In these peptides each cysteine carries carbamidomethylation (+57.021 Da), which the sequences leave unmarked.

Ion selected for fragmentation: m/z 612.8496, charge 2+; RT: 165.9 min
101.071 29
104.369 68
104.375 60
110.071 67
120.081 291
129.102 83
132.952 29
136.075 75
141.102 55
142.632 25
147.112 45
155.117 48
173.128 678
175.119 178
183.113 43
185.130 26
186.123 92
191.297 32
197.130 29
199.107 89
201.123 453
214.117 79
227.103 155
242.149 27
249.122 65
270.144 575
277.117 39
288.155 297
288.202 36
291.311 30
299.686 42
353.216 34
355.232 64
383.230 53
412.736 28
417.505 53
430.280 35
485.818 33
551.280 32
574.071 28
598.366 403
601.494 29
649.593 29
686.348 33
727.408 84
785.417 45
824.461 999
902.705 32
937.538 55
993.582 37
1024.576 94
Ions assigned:
824.461: y8
173.128: a2
270.144: b3-H2O
201.123: b2
598.366: y6
288.155: b3
175.119: y1
227.103: internal-PE
1024.576: y10
199.107: internal-PE-CO
727.408: y7
937.538: y9
383.230: b4-H2O
183.113: b2-H2O
299.686: y6++
430.280: y4
353.216: internal-PAAL
412.736: y8++
185.130: internal-AL
Candidate: SLSLPEPAALAR
Estimated confidence: 99%
Other candidates: -
Molecular formula: C54H93N15O17; Theoretical neutral mass: 1223.6874 Da; Intensity explained: 72%; Backbone bonds with an ion: 7 of 11; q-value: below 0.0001; Source protein: biotin--[biotin carboxyl-carrier protein] ligase (L490_5018, A0ABR4REX4); Order not shown by the fragments: S1-L2, P7-A8, A9-A11

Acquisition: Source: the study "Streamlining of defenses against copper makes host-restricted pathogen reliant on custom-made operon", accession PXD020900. Biological source: Bordetella bronchiseptica. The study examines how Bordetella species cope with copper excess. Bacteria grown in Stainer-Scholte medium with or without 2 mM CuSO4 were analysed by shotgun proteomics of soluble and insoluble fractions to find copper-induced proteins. Recorded for this sample: material: cells; medium: Stainer-Scholte medium. Proteolysis: trypsin. MS used: Q Exactive.